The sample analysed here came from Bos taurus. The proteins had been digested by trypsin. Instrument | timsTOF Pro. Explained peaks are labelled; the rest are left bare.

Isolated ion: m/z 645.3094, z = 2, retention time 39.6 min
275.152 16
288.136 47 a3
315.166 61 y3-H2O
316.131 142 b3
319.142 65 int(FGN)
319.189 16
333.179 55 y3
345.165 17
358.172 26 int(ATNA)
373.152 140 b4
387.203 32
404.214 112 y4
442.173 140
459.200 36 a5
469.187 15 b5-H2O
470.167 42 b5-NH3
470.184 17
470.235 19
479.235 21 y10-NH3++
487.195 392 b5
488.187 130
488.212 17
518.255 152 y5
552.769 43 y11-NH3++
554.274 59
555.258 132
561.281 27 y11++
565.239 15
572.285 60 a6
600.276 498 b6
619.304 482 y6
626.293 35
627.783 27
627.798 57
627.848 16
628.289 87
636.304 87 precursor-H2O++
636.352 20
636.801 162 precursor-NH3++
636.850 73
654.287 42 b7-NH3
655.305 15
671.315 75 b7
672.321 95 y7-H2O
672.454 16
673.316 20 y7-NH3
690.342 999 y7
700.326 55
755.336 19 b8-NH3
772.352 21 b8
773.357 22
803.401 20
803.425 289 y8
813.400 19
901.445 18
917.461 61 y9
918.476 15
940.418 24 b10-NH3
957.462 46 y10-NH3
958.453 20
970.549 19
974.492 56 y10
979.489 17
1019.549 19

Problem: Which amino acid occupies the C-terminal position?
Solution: The residue is lysine (K).

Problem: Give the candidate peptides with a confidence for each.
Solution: (pyro)-QGFGNIATNAEGK, almost certain, 99%

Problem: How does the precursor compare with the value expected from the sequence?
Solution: A theoretical m/z of 645.3097 puts the error at -0.4 ppm.